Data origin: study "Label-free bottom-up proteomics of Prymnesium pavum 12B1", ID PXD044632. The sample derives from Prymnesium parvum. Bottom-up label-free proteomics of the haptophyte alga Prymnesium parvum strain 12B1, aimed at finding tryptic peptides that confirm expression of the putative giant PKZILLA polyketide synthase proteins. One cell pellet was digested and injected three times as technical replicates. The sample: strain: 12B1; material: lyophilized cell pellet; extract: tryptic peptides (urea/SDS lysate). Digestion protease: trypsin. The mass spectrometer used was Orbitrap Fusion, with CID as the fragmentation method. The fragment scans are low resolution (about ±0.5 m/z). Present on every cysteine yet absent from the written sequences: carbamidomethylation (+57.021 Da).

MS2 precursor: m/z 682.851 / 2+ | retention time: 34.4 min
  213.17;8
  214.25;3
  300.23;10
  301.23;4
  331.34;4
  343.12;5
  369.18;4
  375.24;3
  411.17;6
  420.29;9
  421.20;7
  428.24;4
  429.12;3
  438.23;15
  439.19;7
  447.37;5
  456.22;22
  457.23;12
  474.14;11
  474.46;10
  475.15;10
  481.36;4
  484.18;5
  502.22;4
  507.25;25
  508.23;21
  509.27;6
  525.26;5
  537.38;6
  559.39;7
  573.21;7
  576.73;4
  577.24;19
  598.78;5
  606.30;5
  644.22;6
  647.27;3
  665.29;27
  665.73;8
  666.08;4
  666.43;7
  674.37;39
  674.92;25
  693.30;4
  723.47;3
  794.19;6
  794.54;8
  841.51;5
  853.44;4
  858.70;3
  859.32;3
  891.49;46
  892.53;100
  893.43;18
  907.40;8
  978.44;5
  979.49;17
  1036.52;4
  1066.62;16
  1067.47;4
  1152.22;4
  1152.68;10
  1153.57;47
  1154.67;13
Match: VLSSSPTSVSSSAR
Confidence: 99%
Intensity explained: 23%
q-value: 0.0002
From protein: Uncharacterized protein (AB1Y20_023613, A0AB34JHC6)
Protein's organism: Prymnesium parvum
Measured neutral mass: 1363.687 Da
Fragment ions:
  213.17;8 = b2
  214.25;3 = n/a
  300.23;10 = b3
  301.23;4 = n/a
  331.34;4 = n/a
  343.12;5 = n/a
  369.18;4 = b4-H2O
  375.24;3 = n/a
  411.17;6 = n/a
  420.29;9 = y4
  421.20;7 = n/a
  428.24;4 = n/a
  429.12;3 = n/a
  438.23;15 = n/a
  439.19;7 = n/a
  447.37;5 = n/a
  456.22;22 = b5-H2O
  457.23;12 = n/a
  474.14;11 = b5
  474.46;10 = n/a
  475.15;10 = n/a
  481.36;4 = n/a
  484.18;5 = n/a
  502.22;4 = n/a
  507.25;25 = y5
  508.23;21 = n/a
  509.27;6 = n/a
  525.26;5 = n/a
  537.38;6 = n/a
  559.39;7 = n/a
  573.21;7 = n/a
  576.73;4 = n/a
  577.24;19 = n/a
  598.78;5 = n/a
  606.30;5 = y6
  644.22;6 = n/a
  647.27;3 = n/a
  665.29;27 = n/a
  665.73;8 = n/a
  666.08;4 = n/a
  666.43;7 = n/a
  674.37;39 = n/a
  674.92;25 = n/a
  693.30;4 = y7
  723.47;3 = n/a
  794.19;6 = n/a
  794.54;8 = y8
  841.51;5 = n/a
  853.44;4 = n/a
  858.70;3 = n/a
  859.32;3 = n/a
  891.49;46 = y9
  892.53;100 = n/a
  893.43;18 = n/a
  907.40;8 = n/a
  978.44;5 = y10
  979.49;17 = n/a
  1036.52;4 = n/a
  1066.62;16 = n/a
  1067.47;4 = n/a
  1152.22;4 = n/a
  1152.68;10 = y12
  1153.57;47 = n/a
  1154.67;13 = n/a